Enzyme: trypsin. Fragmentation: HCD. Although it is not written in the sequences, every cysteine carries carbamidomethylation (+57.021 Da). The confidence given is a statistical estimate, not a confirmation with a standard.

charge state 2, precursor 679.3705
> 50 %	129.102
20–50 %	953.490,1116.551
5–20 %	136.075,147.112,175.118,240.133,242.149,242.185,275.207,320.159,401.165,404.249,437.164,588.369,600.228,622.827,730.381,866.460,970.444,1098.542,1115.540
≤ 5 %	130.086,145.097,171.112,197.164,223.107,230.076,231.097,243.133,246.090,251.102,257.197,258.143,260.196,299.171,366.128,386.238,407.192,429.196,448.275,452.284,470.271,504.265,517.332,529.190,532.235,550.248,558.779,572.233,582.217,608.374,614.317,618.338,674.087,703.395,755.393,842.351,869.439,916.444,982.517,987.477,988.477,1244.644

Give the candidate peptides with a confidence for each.
- IKYSYDALEKK: 0.99

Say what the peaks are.
y1 147.112; y2 275.207; y3 404.249; y4 517.332; y5 588.369; y6 703.395; y7 866.460; y8 953.490; y9 1116.551; y9++ 558.779; y10 1244.644; y10++ 622.827; b2 242.185; y1-H2O 129.102; y1-NH3 130.086; y2-H2O 257.197; y3-H2O 386.238; y9-H2O 1098.542; y10-NH3++ 614.317; SYD internal 366.128; DALE internal 429.196; SYDA internal 437.164; YSYD internal 529.190; immonium Y 136.075